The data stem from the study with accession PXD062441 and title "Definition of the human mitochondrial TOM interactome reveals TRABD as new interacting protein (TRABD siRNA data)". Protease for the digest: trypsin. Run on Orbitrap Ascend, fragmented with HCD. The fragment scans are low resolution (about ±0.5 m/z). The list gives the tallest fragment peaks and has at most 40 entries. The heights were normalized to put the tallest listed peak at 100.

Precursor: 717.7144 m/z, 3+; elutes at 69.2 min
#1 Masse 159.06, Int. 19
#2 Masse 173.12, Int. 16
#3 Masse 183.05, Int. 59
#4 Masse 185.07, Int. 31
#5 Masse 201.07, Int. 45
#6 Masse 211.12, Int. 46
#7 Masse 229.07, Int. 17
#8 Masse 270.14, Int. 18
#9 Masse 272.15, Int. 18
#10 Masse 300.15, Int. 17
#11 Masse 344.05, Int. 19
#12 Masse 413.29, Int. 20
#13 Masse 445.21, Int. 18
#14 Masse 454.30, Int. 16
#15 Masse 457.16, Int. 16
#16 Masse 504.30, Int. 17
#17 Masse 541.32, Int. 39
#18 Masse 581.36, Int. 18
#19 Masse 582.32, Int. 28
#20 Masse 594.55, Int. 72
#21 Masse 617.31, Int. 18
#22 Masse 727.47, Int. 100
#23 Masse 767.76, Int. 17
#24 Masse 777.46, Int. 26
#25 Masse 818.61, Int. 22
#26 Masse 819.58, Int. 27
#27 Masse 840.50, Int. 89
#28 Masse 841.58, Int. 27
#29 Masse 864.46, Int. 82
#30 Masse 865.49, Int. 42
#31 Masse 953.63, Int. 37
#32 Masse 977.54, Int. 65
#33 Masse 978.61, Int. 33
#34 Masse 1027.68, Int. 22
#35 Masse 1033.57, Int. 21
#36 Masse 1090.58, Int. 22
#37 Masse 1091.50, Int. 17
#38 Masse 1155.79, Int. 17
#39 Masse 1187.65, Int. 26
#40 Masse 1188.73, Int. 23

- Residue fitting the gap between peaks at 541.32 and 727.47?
  The observed gap, 186.15, agrees with the residue mass of tryptophan (W), 186.08.

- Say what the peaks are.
  185.07  y1
300.15  y2
413.29  y3
541.32  y4
727.47  y5
840.50  y6
953.63  y7
767.76  y12(2+)
504.30  b5
617.31  b6
272.15  b3-18
159.06  imm(W)
841.58  y6 13C

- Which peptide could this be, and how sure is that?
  {"TSTVDLPIENQLLWQIDR(+10)": "99%"}

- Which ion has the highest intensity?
  m/z 727.47 represents y5, namely the last 5 residues (WQIDR), charge 1+.